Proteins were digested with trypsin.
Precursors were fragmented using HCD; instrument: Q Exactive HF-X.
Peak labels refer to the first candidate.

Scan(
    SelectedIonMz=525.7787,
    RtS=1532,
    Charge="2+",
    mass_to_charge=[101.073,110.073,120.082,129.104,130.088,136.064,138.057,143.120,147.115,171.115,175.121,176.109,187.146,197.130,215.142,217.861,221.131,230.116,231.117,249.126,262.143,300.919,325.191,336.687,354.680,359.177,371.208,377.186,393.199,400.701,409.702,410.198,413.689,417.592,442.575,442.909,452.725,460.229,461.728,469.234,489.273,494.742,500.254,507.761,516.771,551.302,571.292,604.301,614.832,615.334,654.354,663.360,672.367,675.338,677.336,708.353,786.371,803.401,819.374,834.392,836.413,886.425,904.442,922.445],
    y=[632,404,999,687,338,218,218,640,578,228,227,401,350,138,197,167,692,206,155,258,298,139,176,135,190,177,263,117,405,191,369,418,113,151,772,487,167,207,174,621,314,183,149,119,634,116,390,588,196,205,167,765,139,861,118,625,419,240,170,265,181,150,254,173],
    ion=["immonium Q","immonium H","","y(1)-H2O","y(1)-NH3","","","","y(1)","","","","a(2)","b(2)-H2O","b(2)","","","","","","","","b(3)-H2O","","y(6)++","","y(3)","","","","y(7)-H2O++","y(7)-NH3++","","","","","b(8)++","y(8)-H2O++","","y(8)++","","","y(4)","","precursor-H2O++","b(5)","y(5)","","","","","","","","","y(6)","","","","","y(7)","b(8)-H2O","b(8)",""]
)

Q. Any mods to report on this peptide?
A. Modifications to report: none.

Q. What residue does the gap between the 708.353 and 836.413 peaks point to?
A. The gap comes to 128.060. The residue that fits is glutamine (Q), residue mass 128.059.

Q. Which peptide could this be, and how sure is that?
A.
- LTQHAESHK	99%

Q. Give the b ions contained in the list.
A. b2, b5 and b8.